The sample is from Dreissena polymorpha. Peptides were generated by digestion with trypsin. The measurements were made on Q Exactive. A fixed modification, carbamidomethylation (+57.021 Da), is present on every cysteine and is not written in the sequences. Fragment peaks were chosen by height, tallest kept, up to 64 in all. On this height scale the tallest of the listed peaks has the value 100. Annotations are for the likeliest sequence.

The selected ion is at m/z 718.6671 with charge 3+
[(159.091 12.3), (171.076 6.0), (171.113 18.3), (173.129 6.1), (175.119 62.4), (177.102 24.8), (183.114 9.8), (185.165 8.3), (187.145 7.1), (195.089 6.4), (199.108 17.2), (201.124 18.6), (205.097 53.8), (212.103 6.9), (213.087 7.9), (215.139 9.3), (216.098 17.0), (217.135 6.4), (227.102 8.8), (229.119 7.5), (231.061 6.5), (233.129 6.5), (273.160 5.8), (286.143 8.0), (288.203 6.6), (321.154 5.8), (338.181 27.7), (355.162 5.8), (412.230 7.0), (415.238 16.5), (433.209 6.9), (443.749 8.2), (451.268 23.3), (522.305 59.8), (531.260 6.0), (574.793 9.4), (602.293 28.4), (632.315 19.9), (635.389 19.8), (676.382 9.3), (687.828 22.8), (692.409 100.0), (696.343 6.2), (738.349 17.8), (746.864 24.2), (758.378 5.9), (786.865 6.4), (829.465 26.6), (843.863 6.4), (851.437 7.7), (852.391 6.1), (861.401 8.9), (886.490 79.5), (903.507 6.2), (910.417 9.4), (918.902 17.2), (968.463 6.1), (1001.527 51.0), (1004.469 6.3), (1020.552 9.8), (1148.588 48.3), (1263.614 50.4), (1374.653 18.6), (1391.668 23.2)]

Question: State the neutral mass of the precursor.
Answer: 2152.979 Da, which is the difference m/z − 1.00728 multiplied by 3.

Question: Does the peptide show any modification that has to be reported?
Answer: Yes, specifically deamidation on N11.

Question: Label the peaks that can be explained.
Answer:
| m/z | ion |
|---|---|
| 175.119 | y1 +R |
| 338.181 | y2 +Y |
| 451.268 | y3 +L |
| 522.305 | y4 +A |
| 635.389 | y5 +I |
| 692.409 | y6 +G |
| 829.465 | y7 +H |
| 415.238 | y7^2+ |
| 886.490 | y8 +G |
| 443.749 | y8^2+ |
| 1001.527 | y9 +N(+0.98) |
| 1148.588 | y10 +F |
| 574.793 | y10^2+ |
| 1263.614 | y11 +D |
| 632.315 | y11^2+ |
| 1391.668 | y12 +Q |
| 696.343 | y12^2+ |
| 746.864 | y13^2+ +T |
| 861.401 | y15^2+ +DN |
| 205.097 | b2 +FG |
| 433.209 | b4 +LD |
| 321.154 | y2-NH3 |
| 1374.653 | y12-NH3 |
| 687.828 | y12-NH3^2+ |
| 738.349 | y13-NH3^2+ |
| 852.391 | y15-H2O^2+ |
| 843.863 | b16-NH3^2+ |
| 177.102 | a2 |
| 171.113 | internal GL |
| 195.089 | internal GH |
| 201.124 | internal LD-CO |
| 216.098 | internal NT |
| 229.119 | internal LD |
| 231.061 | internal DD |
| 286.143 | internal GLD |

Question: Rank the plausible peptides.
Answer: FGLDDNTQDFN(+0.98)GHGIALYR, high

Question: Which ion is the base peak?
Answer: The ion y6 gives the peak at m/z 692.409; it corresponds to the last 6 residues (GIALYR), charge 1+.